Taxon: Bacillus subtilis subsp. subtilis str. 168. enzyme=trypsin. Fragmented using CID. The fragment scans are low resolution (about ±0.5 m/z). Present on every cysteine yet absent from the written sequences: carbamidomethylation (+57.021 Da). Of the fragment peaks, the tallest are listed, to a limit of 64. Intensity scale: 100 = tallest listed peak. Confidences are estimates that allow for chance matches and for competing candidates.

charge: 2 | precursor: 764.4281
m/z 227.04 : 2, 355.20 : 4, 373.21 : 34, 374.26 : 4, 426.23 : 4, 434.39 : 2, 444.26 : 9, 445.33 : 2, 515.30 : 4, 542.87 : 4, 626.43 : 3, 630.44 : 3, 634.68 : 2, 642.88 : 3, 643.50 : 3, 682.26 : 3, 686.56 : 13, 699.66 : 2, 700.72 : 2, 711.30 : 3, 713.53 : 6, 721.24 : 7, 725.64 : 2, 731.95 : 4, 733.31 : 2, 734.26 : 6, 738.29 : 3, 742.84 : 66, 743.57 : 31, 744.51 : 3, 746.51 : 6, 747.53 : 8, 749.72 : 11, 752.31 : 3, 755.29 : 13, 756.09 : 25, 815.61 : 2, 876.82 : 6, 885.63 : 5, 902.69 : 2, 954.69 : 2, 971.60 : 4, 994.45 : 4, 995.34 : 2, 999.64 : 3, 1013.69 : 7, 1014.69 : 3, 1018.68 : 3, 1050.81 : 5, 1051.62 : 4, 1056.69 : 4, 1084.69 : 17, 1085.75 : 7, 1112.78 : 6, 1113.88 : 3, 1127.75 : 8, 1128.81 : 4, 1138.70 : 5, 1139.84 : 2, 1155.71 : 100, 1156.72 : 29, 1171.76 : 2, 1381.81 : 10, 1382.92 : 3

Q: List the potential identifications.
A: (carb)-ISLSIRATQAAPEK, 90%

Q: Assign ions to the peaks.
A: {"373.21": "y3", "515.30": "y5", "643.50": "y6", "815.61": "y8", "971.60": "y9", "1171.76": "y11", "686.56": "y13(2+)", "713.53": "b6", "885.63": "b8", "1013.69": "b9", "1155.71": "b11", "1381.81": "b13", "355.20": "y3-H2O", "626.43": "y6-NH3", "1138.70": "b11-NH3", "1056.69": "a10", "1127.75": "a11", "444.26": "y4 or b4", "1084.69": "y10 or b10", "755.29": "prec-H2O(2+)", "374.26": "y3 isotope", "1014.69": "b9 isotope", "1139.84": "b11-NH3 isotope", "1156.72": "b11 isotope", "1382.92": "b13 isotope"}

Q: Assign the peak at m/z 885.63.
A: mz=885.63; ion=b8; description=the first 8 residues (ISLSIRAT), charge 1+

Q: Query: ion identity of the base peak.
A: The signal at m/z 1155.71 corresponds to b11, namely the first 11 residues (ISLSIRATQAA), charge 1+.

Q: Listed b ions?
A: b6, b8, b9, b11 and b13.

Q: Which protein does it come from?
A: General stress protein 13 (yugI, P80870), residues 72 to 85.